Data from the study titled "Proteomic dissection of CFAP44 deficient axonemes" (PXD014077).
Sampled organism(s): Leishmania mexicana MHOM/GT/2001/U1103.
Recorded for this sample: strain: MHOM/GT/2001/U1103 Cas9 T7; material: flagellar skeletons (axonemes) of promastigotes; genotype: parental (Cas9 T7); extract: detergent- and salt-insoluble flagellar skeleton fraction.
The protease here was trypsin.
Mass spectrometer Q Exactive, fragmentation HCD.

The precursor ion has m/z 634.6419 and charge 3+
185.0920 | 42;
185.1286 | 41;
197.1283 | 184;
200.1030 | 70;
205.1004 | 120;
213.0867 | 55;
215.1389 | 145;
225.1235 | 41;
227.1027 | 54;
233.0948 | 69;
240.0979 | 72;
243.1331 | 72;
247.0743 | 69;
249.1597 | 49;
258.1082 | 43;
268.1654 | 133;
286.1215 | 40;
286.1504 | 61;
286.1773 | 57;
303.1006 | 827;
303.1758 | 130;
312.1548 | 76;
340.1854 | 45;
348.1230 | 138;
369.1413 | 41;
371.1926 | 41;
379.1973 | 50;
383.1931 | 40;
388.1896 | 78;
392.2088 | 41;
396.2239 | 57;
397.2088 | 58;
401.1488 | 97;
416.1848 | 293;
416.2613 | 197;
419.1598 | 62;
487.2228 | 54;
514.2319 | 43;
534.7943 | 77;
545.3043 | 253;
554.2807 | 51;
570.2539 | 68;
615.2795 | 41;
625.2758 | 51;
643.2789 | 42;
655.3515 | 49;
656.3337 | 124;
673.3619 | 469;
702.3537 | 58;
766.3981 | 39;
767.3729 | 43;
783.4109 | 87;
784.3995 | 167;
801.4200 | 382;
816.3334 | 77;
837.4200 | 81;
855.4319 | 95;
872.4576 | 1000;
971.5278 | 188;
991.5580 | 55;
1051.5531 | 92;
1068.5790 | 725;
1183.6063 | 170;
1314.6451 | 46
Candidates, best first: {"[Acetyl]-MELATMDPVAQQELQR": "secure, 99%"}
Monoisotopic mass: 1900.9023 Da | Precursor mass error: +0.8 ppm | Share of listed intensity explained: 89% | Backbone bonds with an ion: 13 of 15 | Source protein: Uncharacterized protein (LMXM_34_3720, E9B6Q0) | Position in protein: 1-16 | Taxon: Leishmania mexicana | Observed mass: 1900.904 Da | Order not fixed by the main ion series: M1-E2, Q15-R16
Fragment matches:
int. DP-CO 185.0920
int. LA 185.1286
int. PV 197.1283
int. AQ 200.1030
int. TM-CO 205.1004
int. DP 213.0867
int. EL-CO 215.1389
int. EL-H2O 225.1235
int. TM 233.0948
int. QE-H2O 240.0979
int. EL 243.1331
int. MD 247.0743
int. QE 258.1082
int. PVA 268.1654
y2-NH3 286.1504
int. LAT 286.1773
b2 303.1006
y2 303.1758
int. DPV 312.1548
int. TMD 348.1230
int. QEL 371.1926
int. DPVA 383.1931
a3 388.1896
y6-H2O²⁺ 392.2088
int. PVAQ 396.2239
b3 416.1848
y3 416.2613
int. ATMD 419.1598
b4 487.2228
y9²⁺ 534.7943
y4 545.3043
b5-H2O 570.2539
y5-H2O 655.3515
y5-NH3 656.3337
y5 673.3619
y6-H2O 783.4109
y6-NH3 784.3995
y6 801.4200
b7-H2O 816.3334
y7-NH3 855.4319
y7 872.4576
y8 971.5278
y9-NH3 1051.5531
y9 1068.5790
y10 1183.6063
y11 1314.6451